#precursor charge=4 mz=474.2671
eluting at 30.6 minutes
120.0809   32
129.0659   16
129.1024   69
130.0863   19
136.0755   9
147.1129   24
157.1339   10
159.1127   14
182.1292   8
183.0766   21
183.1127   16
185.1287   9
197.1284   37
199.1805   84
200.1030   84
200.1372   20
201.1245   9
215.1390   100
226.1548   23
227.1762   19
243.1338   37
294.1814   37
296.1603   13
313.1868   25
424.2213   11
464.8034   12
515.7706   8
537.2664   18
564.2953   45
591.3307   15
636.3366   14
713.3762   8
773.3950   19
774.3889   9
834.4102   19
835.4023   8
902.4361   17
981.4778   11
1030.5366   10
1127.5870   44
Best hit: LLEIAQVPKEHVNEFK
Chance of being right: 99%
Elemental formula: C87H140N22O25
Error: +1.7 ppm
Share of listed intensity explained: 49%
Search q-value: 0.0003
Neutral mass: 1893.039 Da
Order not fixed by the main ion series: E3-I4, A5-V7, N13-E14
Peak assignments: 120.0809: imm F; 129.1024: y1-H2O; 130.0863: y1-NH3; 147.1129: y1; 199.1805: a2; 227.1762: b2; 294.1814: y2; 313.1868: internal IAQ; 515.7706: y8++; 537.2664: y4; 564.2953: y9++; 636.3366: y5; 713.3762: y12++; 773.3950: y6; 902.4361: y7; 1030.5366: y8; 1127.5870: y9

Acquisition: Recorded for this sample: organism: Alternaria alternata; material: resting conidia. Digestion of the proteins employed trypsin. Measured on Q Exactive.